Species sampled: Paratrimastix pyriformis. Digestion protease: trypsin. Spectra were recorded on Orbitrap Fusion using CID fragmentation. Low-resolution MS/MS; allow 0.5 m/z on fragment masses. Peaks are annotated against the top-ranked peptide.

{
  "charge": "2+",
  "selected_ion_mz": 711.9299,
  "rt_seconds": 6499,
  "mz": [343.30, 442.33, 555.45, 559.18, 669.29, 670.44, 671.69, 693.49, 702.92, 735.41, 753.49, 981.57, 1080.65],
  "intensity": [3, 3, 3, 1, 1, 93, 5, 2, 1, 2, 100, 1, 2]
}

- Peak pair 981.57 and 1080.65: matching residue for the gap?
  Here the gap is 99.08, a match for valine (V) with its residue mass of 99.07.

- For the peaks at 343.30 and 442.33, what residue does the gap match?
  The interval measures 99.03 and matches valine (V), residue mass 99.07.

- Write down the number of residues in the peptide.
  11 residues long.

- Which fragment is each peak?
  343.30 [b1], 442.33 [b2], 555.45 [b3], 670.44 [b4], 735.41 [y7-H2O], 753.49 [y7], 981.57 [y9], 1080.65 [y10]

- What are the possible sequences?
  [TMT6plex]-LVIDPPGVVER
Estimated confidence: very high, 99%
Also possible: none

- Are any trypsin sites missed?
  No missed cleavages.

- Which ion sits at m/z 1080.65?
  Peak at m/z 1080.65, assigned y10: the last 10 residues (VIDPPGVVER), charge 1+.